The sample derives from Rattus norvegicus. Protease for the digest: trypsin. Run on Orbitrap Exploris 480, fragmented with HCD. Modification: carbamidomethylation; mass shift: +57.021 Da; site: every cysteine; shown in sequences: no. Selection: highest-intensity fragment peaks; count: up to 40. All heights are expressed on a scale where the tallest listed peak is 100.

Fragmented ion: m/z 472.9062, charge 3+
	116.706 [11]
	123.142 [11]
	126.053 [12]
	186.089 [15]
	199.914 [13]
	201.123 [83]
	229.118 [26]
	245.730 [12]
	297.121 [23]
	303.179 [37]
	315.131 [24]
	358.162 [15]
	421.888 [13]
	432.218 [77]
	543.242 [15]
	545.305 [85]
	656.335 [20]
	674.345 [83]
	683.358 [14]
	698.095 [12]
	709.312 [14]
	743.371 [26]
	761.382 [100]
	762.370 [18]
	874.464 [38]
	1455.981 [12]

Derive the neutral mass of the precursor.
Result 1415.697 Da; calc: (m/z − 1.00728) × 3.

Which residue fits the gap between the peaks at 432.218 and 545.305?
The step is 113.087; leucine or isoleucine (L/I) has residue mass 113.084 and matches it.

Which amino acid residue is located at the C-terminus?
Arginine (R).

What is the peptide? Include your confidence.
DLEGQLSELEQR - almost certain, 99%

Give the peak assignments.
internal-GQ 186.089
a2 201.123
b2 229.118
internal-EGQ-H2O 297.121
y2 303.179
internal-EGQ 315.131
b3 358.162
y3 432.218
b5 543.242
y4 545.305
b6 656.335
y5 674.345
y6 761.382
y7 874.464

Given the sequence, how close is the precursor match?
Computed m/z 472.9037, giving +5.3 ppm error.

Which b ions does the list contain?
b2, b3, b5 and b6.